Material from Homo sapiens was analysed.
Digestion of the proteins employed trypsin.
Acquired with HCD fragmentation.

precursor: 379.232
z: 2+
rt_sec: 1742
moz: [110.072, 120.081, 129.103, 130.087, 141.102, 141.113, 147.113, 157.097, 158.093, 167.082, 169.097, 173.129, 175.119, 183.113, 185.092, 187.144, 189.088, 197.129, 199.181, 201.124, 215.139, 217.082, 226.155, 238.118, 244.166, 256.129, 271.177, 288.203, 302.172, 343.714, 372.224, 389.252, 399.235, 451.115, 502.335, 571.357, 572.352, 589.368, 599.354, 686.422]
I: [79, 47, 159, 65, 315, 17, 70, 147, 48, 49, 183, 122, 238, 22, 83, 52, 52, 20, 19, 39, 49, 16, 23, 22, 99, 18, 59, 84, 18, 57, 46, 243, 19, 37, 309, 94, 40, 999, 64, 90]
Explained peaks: a2 (141.102), int. PS-CO (157.097), y1-NH3 (158.093), int. PS-H2O (167.082), b2 (169.097), int. SL-CO (173.129), y1 (175.119), int. SL-H2O (183.113), int. PS (185.092), int. LT-CO (187.144), int. LT-H2O (197.129), int. SL (201.124), int. LT (215.139), b3-H2O (238.118), b3 (256.129), y2-NH3 (271.177), y2 (288.203), int. SLT (302.172), y6++ (343.714), y3-NH3 (372.224), y3 (389.252), y4 (502.335), y5-H2O (571.357), y5 (589.368), y6 (686.422)
Best hit: APSLTLR
Probability: 90%
Competing matches: APSLLTR (prob. 5%)
Different peptides fit this precursor.
PTMs: none
Formula: C33H60N10O10
Matched intensity: 81%
Cleavages seen: 6 of 6
Taxon: Homo sapiens
Observed mass: 756.449 Da
Residues the ladder does not order: none